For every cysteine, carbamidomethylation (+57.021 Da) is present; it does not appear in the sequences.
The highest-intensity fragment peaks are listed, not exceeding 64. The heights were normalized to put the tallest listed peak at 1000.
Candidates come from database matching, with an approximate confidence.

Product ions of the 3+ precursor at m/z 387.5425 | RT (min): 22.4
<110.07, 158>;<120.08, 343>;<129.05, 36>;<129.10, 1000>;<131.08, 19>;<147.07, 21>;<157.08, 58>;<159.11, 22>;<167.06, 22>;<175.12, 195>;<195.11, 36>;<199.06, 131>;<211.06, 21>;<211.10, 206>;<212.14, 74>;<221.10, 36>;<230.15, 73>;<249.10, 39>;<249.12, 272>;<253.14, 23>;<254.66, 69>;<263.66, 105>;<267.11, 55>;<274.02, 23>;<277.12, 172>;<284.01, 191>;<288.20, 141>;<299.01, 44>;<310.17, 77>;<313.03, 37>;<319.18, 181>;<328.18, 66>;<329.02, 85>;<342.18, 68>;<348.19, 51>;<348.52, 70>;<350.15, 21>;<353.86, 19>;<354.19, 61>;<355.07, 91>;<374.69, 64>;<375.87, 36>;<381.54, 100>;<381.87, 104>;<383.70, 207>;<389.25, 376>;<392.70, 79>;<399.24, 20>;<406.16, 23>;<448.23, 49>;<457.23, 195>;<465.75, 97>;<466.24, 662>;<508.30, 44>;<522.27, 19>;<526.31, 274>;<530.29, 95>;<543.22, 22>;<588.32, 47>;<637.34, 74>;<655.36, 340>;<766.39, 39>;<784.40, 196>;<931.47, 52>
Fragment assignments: 175.12 (y1), 288.20 (y2), 389.25 (y3), 526.31 (y4), 263.66 (y4^2), 655.36 (y5), 328.18 (y5^2), 784.40 (y6), 392.70 (y6^2), 931.47 (y7), 466.24 (y7^2), 530.29 (y8^2), 353.86 (y8^3), 230.15 (b2), 508.30 (y4-H2O), 254.66 (y4-H2O^2), 637.34 (y5-H2O), 319.18 (y5-H2O^2), 766.39 (y6-H2O), 383.70 (y6-H2O^2), 457.23 (y7-H2O^2), 212.14 (b2-H2O), 381.54 (precursor-H2O^3), 381.87 (precursor-NH3^3), 249.12 (internal-FE-CO), 267.11 (internal-Q[+0.9840]H), 277.12 (internal-FE), 406.16 (internal-FEQ[+0.9840]), 543.22 (internal-FEQ[+0.9840]H), 110.07 (immonium H), 120.08 (immonium F)
Plausible peptides:
  TKFEQ[+0.9840]HTIR - 99%
Precursor error: +6.1 ppm; Protein's organism: Homo sapiens

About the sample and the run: Species of origin: Homo sapiens. Digestion protease: trypsin. The method of fragmentation was HCD.